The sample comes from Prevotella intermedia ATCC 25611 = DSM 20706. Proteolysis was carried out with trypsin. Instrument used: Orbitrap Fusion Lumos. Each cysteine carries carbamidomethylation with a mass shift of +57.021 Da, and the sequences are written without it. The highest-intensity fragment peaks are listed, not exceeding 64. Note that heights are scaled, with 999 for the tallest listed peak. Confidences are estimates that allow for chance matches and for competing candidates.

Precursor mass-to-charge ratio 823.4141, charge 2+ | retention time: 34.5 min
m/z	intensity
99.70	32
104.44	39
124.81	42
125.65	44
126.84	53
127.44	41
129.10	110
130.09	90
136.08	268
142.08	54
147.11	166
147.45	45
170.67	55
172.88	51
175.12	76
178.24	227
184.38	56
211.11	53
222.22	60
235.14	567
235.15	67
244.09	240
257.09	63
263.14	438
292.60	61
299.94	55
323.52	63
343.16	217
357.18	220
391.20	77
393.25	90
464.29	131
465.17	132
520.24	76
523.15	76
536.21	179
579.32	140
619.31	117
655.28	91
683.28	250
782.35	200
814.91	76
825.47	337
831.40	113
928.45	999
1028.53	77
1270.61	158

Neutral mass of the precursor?
1644.814 Da, the result of (m/z minus 1.00728) times 2.

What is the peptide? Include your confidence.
{"VYINEVPHDDAFVK": "99%"}

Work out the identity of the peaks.
- y1-H2O, 129.10
- y1-NH3, 130.09
- immonium Y, 136.08
- y1, 147.11
- a2, 235.14
- int(NE), 244.09
- b2, 263.14
- int(NEV), 343.16
- int(INE), 357.18
- int(YIN), 391.20
- y3, 393.25
- y4, 464.29
- int(PHDD), 465.17
- int(YINE), 520.24
- int(PHDDA), 536.21
- y5, 579.32
- b5, 619.31
- int(PHDDAF), 683.28
- y7, 831.40
- y8, 928.45
- y11, 1270.61